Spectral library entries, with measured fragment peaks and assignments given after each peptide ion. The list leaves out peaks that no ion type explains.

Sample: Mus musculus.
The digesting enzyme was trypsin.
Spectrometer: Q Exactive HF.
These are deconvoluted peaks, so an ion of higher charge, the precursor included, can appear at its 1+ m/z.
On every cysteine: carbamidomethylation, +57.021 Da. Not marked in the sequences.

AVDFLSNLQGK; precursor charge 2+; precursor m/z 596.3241
84.0443/23 <Q-NH3 immonium>
84.0806/13 <K-NH3 immonium>
86.0963/94 <L/I immonium>
87.0552/8 <N immonium>
101.0709/27 <Q immonium>
120.0806/34 <F immonium>
129.1021/39 <y1-H2O+>
130.0866/8 <y1-NH3+>
143.1177/100 <a2+>
147.1129/16 <y1+>
171.1125/38 <b2+>
187.1081/10 <y2-NH3+>
204.1338/17 <y2+>
280.1640/21 <y5++>
286.1393/37 <b3+>
314.1817/8 <y3-H2O+>
315.1658/30 <y3-NH3+>
332.1937/13 <y3+>
445.2757/9 <y4+>
646.3492/24 <y6+>
759.4357/12 <y7+>
Chance of being right: 99%

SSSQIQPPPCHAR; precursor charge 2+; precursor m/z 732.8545
110.0707/13 <H immonium>
147.0757/8 <a2+>
175.0704/9 <b2+>
175.1179/26 <y1+>
329.1805/7 <internal SQI>
369.1763/10 <y6++>
372.1490/11 <b4-H2O+>
390.1617/15 <b4+>
417.7043/10 <y7++>
503.2413/13 <b5+>
640.2970/8 <y5+>
737.3421/20 <y6+>
834.4012/100 <y7+>
962.4607/8 <y8+>
Chance of being right: 99%